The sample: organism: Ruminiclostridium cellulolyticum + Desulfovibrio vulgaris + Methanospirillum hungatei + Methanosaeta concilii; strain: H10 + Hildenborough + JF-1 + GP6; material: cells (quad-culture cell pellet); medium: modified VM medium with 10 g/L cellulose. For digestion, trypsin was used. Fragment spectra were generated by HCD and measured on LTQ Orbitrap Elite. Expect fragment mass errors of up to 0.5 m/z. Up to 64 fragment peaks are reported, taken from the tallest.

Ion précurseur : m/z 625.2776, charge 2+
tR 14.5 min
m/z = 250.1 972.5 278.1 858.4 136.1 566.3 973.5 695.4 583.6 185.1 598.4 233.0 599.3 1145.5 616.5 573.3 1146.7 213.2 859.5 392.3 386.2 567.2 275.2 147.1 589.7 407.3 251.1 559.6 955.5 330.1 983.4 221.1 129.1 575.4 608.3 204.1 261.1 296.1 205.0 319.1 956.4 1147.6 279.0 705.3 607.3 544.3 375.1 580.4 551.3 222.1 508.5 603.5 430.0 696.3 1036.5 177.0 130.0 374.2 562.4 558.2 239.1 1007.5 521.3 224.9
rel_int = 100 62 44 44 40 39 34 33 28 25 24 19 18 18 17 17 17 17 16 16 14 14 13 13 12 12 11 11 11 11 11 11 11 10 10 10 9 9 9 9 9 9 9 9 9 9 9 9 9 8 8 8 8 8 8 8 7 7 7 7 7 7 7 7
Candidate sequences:
1. NYNYEYQQK [99%]
Elemental formula: C56H76N14O19; Theoretical neutral mass: 1248.5411 Da; Explained intensity: 54%; Cleavages seen: 6 of 8; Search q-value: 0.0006; Measured neutral mass: 1248.541 Da; Residues the ladder does not order: N1-Y2, Y6-Q7
Annotated peaks:
m/z 129.1: y1-H2O+
m/z 136.1: imm(Y)
m/z 147.1: y1+
m/z 250.1: a2+
m/z 261.1: b2-NH3+
m/z 275.2: y2+
m/z 278.1: b2+
m/z 374.2: b3-H2O+
m/z 375.1: b3-NH3+
m/z 386.2: y3-NH3+
m/z 392.3: b3+
m/z 430.0: y6++
m/z 566.3: y4+
m/z 567.2: y4+ 13C
m/z 616.5: prec-H2O++
m/z 695.4: y5+
m/z 696.3: y5+ 13C
m/z 858.4: y6+
m/z 859.5: y6+ 13C
m/z 955.5: y7-NH3+
m/z 972.5: y7+
m/z 973.5: y7+ 13C